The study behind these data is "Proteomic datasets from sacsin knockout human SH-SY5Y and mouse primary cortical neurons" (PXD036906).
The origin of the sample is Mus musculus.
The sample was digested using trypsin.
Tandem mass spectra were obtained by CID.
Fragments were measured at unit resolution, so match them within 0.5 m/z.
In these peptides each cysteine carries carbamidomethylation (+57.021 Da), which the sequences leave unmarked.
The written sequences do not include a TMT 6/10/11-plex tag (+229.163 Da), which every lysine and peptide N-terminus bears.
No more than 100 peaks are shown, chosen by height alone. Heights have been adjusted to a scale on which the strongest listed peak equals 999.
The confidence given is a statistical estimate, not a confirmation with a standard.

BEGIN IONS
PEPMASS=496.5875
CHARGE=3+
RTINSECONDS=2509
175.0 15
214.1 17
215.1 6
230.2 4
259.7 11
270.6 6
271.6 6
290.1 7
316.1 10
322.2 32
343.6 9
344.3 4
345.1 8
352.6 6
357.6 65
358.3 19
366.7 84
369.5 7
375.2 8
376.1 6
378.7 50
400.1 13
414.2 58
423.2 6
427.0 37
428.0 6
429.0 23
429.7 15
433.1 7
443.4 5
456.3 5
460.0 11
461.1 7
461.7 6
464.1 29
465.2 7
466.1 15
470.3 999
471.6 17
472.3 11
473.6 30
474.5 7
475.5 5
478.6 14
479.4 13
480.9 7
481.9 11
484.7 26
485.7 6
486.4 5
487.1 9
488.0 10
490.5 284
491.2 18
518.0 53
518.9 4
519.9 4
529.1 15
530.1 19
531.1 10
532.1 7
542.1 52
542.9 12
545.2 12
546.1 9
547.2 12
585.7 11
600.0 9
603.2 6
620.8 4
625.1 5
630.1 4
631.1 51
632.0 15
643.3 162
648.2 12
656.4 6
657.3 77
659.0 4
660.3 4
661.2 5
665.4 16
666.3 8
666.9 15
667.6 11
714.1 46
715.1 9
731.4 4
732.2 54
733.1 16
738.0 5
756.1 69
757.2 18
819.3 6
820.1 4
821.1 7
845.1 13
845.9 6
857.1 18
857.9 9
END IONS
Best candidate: GACLTLTDHDR
How sure: 0.99
Chemical formula: C58[13C]4H103N18[15N]O21S | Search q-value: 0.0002 | Protein's organism: Mus musculus | Precursor neutral mass: 1486.741 Da
Fragment ions:
322.2,y5++
357.6,b5-H2O++
366.7,b5++
378.7,y6++
414.2,b6-H2O++
427.0,y3
428.0,y3 iso1
429.0,y7++
473.6,b7++
490.5,p-H2O+++
518.0,b3
518.9,b3 iso1
542.1,y4
542.9,y4 iso1
631.1,b4
632.0,b4 iso1
643.3,y5
657.3,b10++
714.1,b5-H2O
715.1,b5-H2O iso1
732.2,b5
733.1,b5 iso1
756.1,y6
757.2,y6 iso1